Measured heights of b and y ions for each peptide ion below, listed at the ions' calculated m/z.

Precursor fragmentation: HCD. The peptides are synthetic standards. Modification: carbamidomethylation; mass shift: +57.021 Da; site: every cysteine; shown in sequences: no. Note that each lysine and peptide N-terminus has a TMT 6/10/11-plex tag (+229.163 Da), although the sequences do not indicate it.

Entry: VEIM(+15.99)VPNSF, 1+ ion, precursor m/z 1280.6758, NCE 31
329.239 16 b1+
458.281 54 b2+
464.214 19 y4+
563.282 4 y5+
571.365 57 b3+
718.401 100 b4+
817.469 43 b5+
1028.565 2 b7+
1115.597 1 b8+

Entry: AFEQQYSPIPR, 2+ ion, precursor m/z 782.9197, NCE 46
175.119 53 y1+
272.172 61 y2+
301.207 90 b1+
385.256 4 y3+
448.276 78 b2+
482.309 25 y4+
569.341 11 y5+
577.318 100 b3+
705.377 64 b4+
732.404 6 y6+
833.435 47 b5+
860.462 4 y7+
988.521 5 y8+
996.499 8 b6+
1083.531 4 b7+
1117.564 1 y9+
1264.632 1 y10+

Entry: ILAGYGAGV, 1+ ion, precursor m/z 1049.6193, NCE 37
175.108 3 y2+
246.145 1 y3+
303.166 2 y4+
343.254 100 b1+
456.338 62 b2+
527.375 32 b3+
584.397 30 b4+
747.460 8 b5+
804.482 11 b6+
875.519 3 b7+
932.540 2 b8+

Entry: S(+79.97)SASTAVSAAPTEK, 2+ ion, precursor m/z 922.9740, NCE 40
376.276 77 y1+
397.169 18 b1+
484.201 4 b2+
505.318 24 y2+
516.300 6 y8++
555.238 8 b3+
606.366 8 y3+
642.270 1 b4+
703.419 100 y4+
774.456 25 y5+
814.355 2 b6+
845.493 9 y6+
913.423 3 b7+
932.525 17 y7+
1031.593 5 y8+
1102.631 3 y9+
1203.678 1 y10+
1290.710 1 y11+

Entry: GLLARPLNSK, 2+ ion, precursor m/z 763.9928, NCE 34
287.192 13 b1+
376.276 26 y1+
400.276 33 b2+
463.308 15 y2+
513.360 23 b3+
576.359 8 b9++
577.351 8 y3+
584.397 20 b4+
740.498 51 b5+
787.488 100 y5+
1014.626 11 y7+
1127.710 13 y8+

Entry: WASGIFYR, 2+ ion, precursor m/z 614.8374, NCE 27
175.119 100 y1+
338.182 9 y2+
416.250 48 b1+
485.251 6 y3+
487.287 23 b2+
574.319 9 b3+
598.335 3 y4+
631.340 27 b4+
655.356 7 y5+
742.388 16 y6+
744.424 49 b5+
813.425 33 y7+
891.493 43 b6+
1054.556 18 b7+

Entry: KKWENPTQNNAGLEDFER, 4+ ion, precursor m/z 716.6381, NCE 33
175.119 29 y1+
226.119 1 y3++
294.218 2 b1++
304.162 6 y2+
315.567 2 b2+++
377.593 3 b3+++
404.695 3 y6++
420.607 17 b4+++
451.230 49 y3+
458.622 57 b5+++
472.847 5 b2++
490.973 28 b6+++
524.655 71 b7+++
565.886 5 b3++
566.257 37 y4+
567.341 49 b8+++
587.428 3 b1+
605.356 84 b9+++
630.408 25 b4++
643.370 80 b10+++
667.049 36 b11+++
686.056 12 b12+++
687.429 88 b5++
695.299 60 y5+
735.955 5 b6++
745.847 1 y13++
786.479 35 b7++
808.384 21 y6+
850.509 23 b8++
865.405 100 y7+
897.144 2 b17+++
907.530 17 b9++
936.442 31 y8+
964.552 10 b10++
1000.070 3 b11++
1028.581 7 b12++
1050.485 14 y9+
1164.528 15 y10+
1292.587 5 y11+
1373.851 2 b5+
1393.634 1 y12+

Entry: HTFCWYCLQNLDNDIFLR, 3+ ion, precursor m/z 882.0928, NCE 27
175.119 26 y1+
288.203 12 y2+
388.192 31 b4++
435.271 36 y3+
468.277 6 b2+
481.231 67 b5++
548.355 19 y4+
562.763 55 b6++
615.345 28 b3+
624.323 10 y10++
642.778 100 b7++
663.382 10 y5+
699.320 24 b8++
763.350 47 b9++
775.376 42 b4+
777.425 24 y6+
820.371 38 b10++
876.913 25 b11++
892.452 84 y7+
934.427 9 b12++
961.455 38 b5+
1005.536 43 y8+
1048.961 18 b14++
1119.579 73 y9+
1124.519 43 b6+
1247.638 34 y10+
1284.549 15 b7+
1360.722 10 y11+
1397.633 12 b8+
1520.753 16 y12+

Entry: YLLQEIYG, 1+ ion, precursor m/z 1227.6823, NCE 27
393.234 18 b1+
506.318 33 b2+
619.402 45 b3+
747.460 40 b4+
876.503 100 b5+
989.587 100 b6+
1152.650 44 b7+

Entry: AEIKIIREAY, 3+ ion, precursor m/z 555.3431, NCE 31
182.081 45 y1+
253.118 17 y2+
301.207 11 b1+
430.250 33 b2+
450.800 61 b4++
507.342 100 b5++
561.348 19 y7++
563.884 59 b6++
617.890 62 y8++
651.346 19 y5+
682.411 50 y9++
764.430 11 y6+

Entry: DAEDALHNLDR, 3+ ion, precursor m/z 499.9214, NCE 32
175.119 33 y1+
290.146 5 y2+
327.670 88 y5++
345.197 5 b1+
384.212 10 y6++
403.230 17 y3+
416.234 9 b2+
419.730 14 y7++
477.244 8 y8++
491.246 13 b7++
517.273 92 y4+
545.277 17 b3+
548.267 13 b8++
577.283 4 y10++
604.809 3 b9++
654.332 79 y5+
660.304 100 b4+
662.323 13 b10++
731.341 100 b5+
767.416 10 y6+
838.453 3 y7+
844.425 60 b6+
953.480 3 y8+

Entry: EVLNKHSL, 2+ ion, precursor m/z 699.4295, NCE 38
110.071 25 H immonium
356.193 49 y3+
359.213 100 b1+
458.281 65 b2+
521.837 49 b5++
571.365 35 b3+
590.366 91 b6++
633.882 34 b7++
685.408 34 b4+
713.451 38 y4+
827.494 26 y5+
940.578 27 y6+
1039.646 31 y7+